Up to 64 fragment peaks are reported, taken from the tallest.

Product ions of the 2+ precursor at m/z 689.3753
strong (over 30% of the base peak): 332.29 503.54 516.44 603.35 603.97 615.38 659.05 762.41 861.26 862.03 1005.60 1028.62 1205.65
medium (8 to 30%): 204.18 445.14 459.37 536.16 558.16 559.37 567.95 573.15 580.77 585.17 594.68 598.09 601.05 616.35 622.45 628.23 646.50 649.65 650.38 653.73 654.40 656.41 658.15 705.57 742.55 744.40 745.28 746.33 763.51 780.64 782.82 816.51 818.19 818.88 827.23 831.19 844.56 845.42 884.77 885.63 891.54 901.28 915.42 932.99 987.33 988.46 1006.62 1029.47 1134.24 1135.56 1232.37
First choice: ATAENEFVALK[Carbamidomethyl]K - 0.55 or ATAENEFVALKK[Carbamidomethyl] - 0.20 or something else - 0.25
The site of the modification is ambiguous.
Peak labels, assuming the first: y2 (332.29), y3 (445.14), y4 (516.44), y5 (615.38), y6 (762.41), y7 (891.54), y8 (1005.60), y8^2+ (503.54), y9^2+ (567.95), y10 (1205.65), y10^2+ (603.35), b7-H2O (745.28), b7-NH3 (746.33), b9-H2O (915.42), y6 isotope (763.51), y8 isotope (1006.62)

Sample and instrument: Organism: Mus musculus. Sample conditions: material: heart ventricle lysate. Enzyme used for proteolysis: trypsin. Note that the data were acquired on LTQ Orbitrap Discovery with CID fragmentation. Expect fragment mass errors of up to 0.5 m/z.